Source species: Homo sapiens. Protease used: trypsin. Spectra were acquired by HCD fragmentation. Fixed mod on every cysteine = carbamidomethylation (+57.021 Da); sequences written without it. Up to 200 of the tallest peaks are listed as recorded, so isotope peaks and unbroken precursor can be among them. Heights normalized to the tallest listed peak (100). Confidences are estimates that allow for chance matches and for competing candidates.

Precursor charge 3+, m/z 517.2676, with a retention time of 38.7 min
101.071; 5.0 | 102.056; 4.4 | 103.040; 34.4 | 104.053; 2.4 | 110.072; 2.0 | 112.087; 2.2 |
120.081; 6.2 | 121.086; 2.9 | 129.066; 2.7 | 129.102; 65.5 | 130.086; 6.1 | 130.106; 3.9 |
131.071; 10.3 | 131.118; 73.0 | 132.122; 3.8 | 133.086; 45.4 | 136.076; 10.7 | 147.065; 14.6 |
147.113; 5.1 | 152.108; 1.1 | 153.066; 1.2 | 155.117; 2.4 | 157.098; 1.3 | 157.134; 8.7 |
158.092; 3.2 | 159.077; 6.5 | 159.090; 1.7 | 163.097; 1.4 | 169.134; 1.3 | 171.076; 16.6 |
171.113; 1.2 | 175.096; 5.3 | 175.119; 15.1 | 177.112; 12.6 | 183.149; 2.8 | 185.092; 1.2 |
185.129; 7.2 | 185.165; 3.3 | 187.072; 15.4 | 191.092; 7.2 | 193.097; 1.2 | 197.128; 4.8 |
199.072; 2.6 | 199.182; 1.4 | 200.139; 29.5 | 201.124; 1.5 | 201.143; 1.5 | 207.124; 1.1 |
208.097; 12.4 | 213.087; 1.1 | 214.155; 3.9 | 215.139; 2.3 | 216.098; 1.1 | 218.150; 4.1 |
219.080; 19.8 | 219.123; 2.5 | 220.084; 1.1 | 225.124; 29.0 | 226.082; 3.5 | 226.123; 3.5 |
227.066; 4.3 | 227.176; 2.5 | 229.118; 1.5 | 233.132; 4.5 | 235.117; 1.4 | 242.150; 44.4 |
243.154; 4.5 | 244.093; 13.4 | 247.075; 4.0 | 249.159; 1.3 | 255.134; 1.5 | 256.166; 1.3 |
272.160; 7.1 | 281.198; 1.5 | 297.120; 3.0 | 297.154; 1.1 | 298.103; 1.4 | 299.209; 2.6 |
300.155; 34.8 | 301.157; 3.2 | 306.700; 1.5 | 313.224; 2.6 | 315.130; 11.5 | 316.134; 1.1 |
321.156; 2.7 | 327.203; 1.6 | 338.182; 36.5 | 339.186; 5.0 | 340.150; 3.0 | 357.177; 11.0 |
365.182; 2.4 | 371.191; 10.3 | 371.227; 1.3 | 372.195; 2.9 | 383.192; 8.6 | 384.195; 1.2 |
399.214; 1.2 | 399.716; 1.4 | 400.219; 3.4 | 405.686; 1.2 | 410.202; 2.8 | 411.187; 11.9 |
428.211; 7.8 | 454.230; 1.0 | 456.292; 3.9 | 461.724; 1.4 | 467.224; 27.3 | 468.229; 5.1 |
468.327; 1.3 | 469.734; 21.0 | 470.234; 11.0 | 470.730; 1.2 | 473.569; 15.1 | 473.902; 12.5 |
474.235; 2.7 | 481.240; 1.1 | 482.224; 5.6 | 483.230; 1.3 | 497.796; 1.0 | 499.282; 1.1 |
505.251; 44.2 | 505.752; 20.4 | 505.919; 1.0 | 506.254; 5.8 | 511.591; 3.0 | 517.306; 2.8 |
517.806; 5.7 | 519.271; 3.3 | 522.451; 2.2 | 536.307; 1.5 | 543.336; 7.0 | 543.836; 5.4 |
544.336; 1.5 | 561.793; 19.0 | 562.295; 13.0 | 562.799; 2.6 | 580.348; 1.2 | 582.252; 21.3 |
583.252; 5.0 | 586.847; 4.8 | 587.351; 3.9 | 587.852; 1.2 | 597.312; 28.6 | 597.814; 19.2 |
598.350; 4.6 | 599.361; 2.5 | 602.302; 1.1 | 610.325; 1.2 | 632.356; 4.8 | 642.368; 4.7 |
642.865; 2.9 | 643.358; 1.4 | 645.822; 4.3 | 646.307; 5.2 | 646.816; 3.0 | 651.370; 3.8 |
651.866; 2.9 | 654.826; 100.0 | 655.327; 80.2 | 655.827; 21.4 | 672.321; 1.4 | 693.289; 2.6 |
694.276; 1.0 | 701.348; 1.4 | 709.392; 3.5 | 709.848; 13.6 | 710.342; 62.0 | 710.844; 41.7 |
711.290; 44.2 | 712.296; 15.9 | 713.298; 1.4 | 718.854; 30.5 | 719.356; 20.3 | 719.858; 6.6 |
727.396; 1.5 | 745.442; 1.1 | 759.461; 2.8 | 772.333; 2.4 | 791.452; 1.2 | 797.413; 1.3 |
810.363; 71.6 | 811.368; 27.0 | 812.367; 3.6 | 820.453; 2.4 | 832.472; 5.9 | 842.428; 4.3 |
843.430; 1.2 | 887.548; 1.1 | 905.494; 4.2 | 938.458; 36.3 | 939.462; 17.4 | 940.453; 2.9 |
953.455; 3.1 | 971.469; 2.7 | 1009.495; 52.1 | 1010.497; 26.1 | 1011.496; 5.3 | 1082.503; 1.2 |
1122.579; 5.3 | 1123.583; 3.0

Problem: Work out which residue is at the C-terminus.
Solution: R = arginine.

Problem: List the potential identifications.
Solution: LQDAIAKVEDEYR (0.99)

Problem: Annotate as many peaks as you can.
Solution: 101.07 immonium Q | 102.06 immonium E | 112.09 immonium R-NH3 | 136.08 immonium Y | 157.13 internal-AI-CO | 158.09 y1-NH3 | 159.08 internal-DA-CO | 175.12 y1 | 185.13 internal-AI | 187.07 internal-DA | 200.14 internal-AK | 201.12 internal-VE-CO | 201.14 internal-AK isotope | 214.16 a2 | 216.10 internal-QD-CO | 225.12 b2-NH3 | 229.12 internal-VE | 242.15 b2 | 243.15 b2 isotope | 244.09 internal-QD | 256.17 internal-AIA | 299.21 internal-AKV | 300.16 internal-DAI | 301.16 internal-DAI isotope | 313.22 internal-IAK | 315.13 internal-QDA | 316.13 internal-QDA isotope | 321.16 y2-NH3 | 338.18 y2 | 339.19 y2 isotope | 340.15 b3-NH3 | 357.18 b3 | 371.19 internal-DAIA | 372.20 internal-DAIA isotope | 400.22 a4 | 405.69 y6^2+ | 410.20 b4-H2O | 411.19 b4-NH3 | 428.21 b4 | 467.22 y3 | 468.23 y3 isotope | 469.73 y7^2+ | 470.23 y7^2+ isotope | 505.25 y8^2+ | 505.75 y8^2+ isotope | 506.25 y8^2+ 2nd isotope | 511.59 precursor-NH3^3+ | 561.79 y9^2+ | 562.30 y9^2+ isotope | 562.80 y9^2+ 2nd isotope | 582.25 y4 | 583.25 y4 isotope | 597.31 y10^2+ | 597.81 y10^2+ isotope | 645.82 y11-H2O^2+ | 646.31 y11-NH3^2+ | 654.83 y11^2+ | 655.33 y11^2+ isotope | 655.83 y11^2+ 2nd isotope | 693.29 y5-H2O | 709.85 y12-H2O^2+ | 710.34 y12-NH3^2+ | 710.84 y12-NH3^2+ isotope | 711.29 y5 | 712.30 y5 isotope | 713.30 y5 2nd isotope | 718.85 y12^2+ | 719.36 y12^2+ isotope | 719.86 y12^2+ 2nd isotope | 810.36 y6 | 811.37 y6 isotope | 812.37 y6 2nd isotope | 938.46 y7 | 939.46 y7 isotope | 1009.50 y8 | 1010.50 y8 isotope | 1011.50 y8 2nd isotope | 1122.58 y9 | 1123.58 y9 isotope

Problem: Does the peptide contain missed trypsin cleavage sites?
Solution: The number of missed sites is 1: after K7.

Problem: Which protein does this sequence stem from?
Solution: Cytospin-A (SPECC1L, Q69YQ0), residues 640 to 652.

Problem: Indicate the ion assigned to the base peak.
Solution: The signal at m/z 654.826 is annotated y11^2+: the last 11 residues (DAIAKVEDEYR), charge 2+.